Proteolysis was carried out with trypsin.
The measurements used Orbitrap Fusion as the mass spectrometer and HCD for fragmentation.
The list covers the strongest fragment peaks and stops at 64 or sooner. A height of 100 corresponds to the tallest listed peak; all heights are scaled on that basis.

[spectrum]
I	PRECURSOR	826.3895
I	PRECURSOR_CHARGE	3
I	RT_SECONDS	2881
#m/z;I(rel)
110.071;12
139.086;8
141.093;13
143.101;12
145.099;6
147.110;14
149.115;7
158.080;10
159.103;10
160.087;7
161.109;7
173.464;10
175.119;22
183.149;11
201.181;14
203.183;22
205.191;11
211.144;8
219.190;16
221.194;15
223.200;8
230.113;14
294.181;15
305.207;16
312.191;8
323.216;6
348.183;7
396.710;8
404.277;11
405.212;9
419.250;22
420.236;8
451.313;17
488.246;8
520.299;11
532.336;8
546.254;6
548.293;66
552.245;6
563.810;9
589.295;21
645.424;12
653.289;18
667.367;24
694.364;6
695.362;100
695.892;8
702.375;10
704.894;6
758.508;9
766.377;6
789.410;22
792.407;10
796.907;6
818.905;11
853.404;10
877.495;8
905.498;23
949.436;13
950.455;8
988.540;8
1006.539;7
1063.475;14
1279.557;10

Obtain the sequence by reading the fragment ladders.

The uncharged mass of the precursor at m/z 826.3895 (3+) is 2476.147 Da.

Beginning at water plus a proton (19.018), read the y ions from the C-terminus:
y1 175.119: +156.101 = R
y3 405.212: +230.093 = maybe E + T, or M + V; order not shown
y4 552.245: +147.033 = M(+15.99)
y5 653.289: +101.044 = T
y6 766.377: +113.088 = L/I
y7 853.404: +87.027 = S
Whole peptide (MH+) minus the last y ion: 1623.75 = a gap, not read here

We read the b series from the N-terminus, starting from a proton (1.007):
b1 419.250: +418.243 = N with the terminal +304.21
b2 548.293: +129.043 = E
b3 695.362: +147.069 = F
b4 792.407: +97.045 = P
b5 905.498: +113.091 = L/I
b6 1006.539: +101.041 = T

b 1006.539 plus y 853.404 differs from the neutral mass plus two protons by 618.22 = a gap, not read here

Result: [+304.2054]-NEFPLT{618.22}SLTM[+15.9949]{230.093}R, incomplete where a mass is shown. Mass does not tell L from I, so L stands for either.

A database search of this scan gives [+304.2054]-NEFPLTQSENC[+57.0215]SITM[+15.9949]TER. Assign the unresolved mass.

- QSENC[+57.0215]: calculated 618.207, observed 618.22
- TE: calculated 230.090, observed 230.093
The whole peptide comes to 2476.152 Da, against 2476.147 measured.

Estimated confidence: 99%
Assigned peaks: 175.119 (y1), 294.181 (internal-PLT-H2O), 312.191 (internal-PLT), 405.212 (y3), 419.250 (b1), 488.246 (y4-CH4SO), 520.299 (a2), 548.293 (b2), 552.245 (y4), 589.295 (y5-CH4SO), 653.289 (y5), 667.367 (a3), 695.362 (b3), 702.375 (y6-CH4SO), 766.377 (y6), 789.410 (y7-CH4SO), 792.407 (b4), 853.404 (y7), 905.498 (b5), 949.436 (y8-CH4SO), 988.540 (b6-H2O), 1006.539 (b6), 1063.475 (y9-CH4SO), 1279.557 (y11-CH4SO)